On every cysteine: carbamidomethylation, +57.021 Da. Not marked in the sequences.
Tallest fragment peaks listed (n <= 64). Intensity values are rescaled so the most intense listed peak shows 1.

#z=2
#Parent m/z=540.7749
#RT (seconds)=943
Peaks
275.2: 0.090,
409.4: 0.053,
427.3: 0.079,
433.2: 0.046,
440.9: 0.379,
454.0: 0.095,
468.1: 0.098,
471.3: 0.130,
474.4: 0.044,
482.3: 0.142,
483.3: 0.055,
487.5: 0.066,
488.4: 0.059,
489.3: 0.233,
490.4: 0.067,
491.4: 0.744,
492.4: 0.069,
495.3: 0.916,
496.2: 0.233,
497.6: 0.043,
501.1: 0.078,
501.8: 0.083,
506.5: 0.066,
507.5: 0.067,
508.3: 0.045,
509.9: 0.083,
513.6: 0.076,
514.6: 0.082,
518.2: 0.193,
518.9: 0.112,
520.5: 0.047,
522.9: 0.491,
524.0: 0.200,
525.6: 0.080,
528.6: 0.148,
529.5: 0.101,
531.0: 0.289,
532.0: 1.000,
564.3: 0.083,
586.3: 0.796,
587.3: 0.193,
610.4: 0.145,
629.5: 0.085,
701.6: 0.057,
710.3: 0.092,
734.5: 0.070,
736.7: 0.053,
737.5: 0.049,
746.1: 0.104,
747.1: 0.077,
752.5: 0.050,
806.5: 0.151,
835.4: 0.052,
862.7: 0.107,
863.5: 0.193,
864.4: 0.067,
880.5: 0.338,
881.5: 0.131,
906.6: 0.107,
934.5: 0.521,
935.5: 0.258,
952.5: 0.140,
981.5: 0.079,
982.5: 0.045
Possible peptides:
- VTGGRN[+0.9840]GYGAK (0.99)
Molecular formula: C45H73N15O16
Matched intensity: 59%
Order taken from the database: G3-R5, G7-Y8
Peak assignments: 275.2 [y3]; 440.9 [y9 2+]; 471.3 [b5]; 491.4 [y10 2+]; 495.3 [y5]; 496.2 [y5 M+1]; 532.0 [prec-H2O 2+]; 586.3 [b6]; 587.3 [b6 M+1]; 610.4 [y6]; 806.5 [b8]; 835.4 [a9]; 863.5 [b9]; 864.4 [b9 M+1]; 880.5 [y9]; 881.5 [y9 M+1]; 934.5 [b10]; 935.5 [b10 M+1]; 981.5 [y10]; 982.5 [y10 M+1]

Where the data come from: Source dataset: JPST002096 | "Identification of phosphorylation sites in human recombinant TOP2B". The sample comes from Homo sapiens. Sample conditions: strain: HEK293 (protein source); material: recombinant deubiquitinated TOP2B protein, gel band; method: nano C18 LC-MS/MS, LTQ-Orbitrap Velos Pro, CID top-10. Protein cleavage by trypsin. Tandem mass spectra were obtained by CID. Fragment masses are of low resolution, good to about 0.5 m/z.